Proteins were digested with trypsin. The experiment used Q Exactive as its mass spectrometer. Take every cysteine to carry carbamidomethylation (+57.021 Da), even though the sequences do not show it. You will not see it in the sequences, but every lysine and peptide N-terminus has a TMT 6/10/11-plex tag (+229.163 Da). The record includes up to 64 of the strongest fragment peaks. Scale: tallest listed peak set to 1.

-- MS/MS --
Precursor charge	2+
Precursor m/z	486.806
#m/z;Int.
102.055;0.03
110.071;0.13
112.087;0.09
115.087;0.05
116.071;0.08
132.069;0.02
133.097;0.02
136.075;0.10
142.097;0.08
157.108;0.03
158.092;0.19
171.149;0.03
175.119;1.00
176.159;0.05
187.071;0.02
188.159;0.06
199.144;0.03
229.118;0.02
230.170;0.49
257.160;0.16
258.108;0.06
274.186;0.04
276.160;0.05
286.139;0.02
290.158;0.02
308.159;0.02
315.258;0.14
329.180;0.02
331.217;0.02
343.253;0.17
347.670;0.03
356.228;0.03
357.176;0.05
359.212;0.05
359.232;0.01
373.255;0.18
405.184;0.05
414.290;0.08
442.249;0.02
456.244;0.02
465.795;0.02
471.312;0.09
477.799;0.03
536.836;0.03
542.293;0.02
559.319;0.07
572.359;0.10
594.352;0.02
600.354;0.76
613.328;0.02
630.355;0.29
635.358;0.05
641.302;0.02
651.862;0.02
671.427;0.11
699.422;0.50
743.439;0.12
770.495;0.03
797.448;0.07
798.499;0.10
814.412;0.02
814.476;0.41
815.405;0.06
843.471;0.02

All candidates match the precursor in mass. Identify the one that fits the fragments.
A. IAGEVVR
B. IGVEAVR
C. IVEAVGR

Which one? A, IAGEVVR. The counts of b and y ions that match are 10 for A, 6 for B and 4 for C.

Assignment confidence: very strong
Explained peaks:
immonium E 102.055
immonium R-NH3 112.087
y1-H2O 157.108
y1-NH3 158.092
internal VV-CO 171.149
y1 175.119
internal GE 187.071
internal VV 199.144
internal EV 229.118
intact tag 230.170
y2-NH3 257.160
internal AGE 258.108
y2 274.186
internal GEV 286.139
a1 315.258
b1 343.253
y3-NH3 356.228
internal AGEV 357.176
y3 373.255
b2 414.290
b3 471.312
p-H2O++ 477.799
y5-NH3 542.293
y5 559.319
a4 572.359
b4 600.354
y6-NH3 613.328
y6 630.355
a5 671.427
b5 699.422